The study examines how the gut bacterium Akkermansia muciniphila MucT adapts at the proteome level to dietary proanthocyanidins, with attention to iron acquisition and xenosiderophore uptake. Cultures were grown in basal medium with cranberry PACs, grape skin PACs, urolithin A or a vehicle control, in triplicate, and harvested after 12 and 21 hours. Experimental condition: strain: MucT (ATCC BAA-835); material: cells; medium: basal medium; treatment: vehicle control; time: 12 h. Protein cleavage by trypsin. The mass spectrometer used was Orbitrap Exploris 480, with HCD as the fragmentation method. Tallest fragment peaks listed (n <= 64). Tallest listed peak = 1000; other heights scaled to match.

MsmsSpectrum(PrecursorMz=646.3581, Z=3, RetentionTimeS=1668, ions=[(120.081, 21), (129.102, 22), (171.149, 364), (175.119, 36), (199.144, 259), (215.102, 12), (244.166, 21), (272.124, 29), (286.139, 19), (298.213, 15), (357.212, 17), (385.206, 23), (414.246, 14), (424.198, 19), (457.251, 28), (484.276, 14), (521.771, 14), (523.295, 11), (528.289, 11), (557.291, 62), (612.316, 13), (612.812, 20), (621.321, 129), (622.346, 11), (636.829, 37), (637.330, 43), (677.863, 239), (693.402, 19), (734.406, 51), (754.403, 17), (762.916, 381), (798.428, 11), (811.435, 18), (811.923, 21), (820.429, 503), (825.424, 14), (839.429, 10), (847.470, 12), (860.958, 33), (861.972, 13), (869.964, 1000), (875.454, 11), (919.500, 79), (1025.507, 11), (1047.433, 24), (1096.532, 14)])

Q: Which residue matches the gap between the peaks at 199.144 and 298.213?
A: Here the gap is 99.069, a match for valine (V) with its residue mass of 99.068.

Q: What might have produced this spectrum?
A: VVVDGLLQAEAASRNPAAR
Conf.: firm, 99%

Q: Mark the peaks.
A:
a2 171.149
y1 175.119
b2 199.144
int. VD 215.102
int. VDG 272.124
int. DGL 286.139
b3 298.213
int. VDGL 385.206
y4 414.246
y9²⁺ 457.251
y10²⁺ 521.771
y5 528.289
y11²⁺ 557.291
y12-H2O²⁺ 612.316
y12-NH3²⁺ 612.812
y12²⁺ 621.321
y13²⁺ 677.863
y14²⁺ 734.406
y15²⁺ 762.916
y16-NH3²⁺ 811.923
y16²⁺ 820.429
y17-H2O²⁺ 860.958
y17²⁺ 869.964
y18²⁺ 919.500
y10-NH3 1025.507

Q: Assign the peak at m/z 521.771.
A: m/z 521.771 is identified as y10²⁺, representing the last 10 residues (EAASRNPAAR), charge 2+.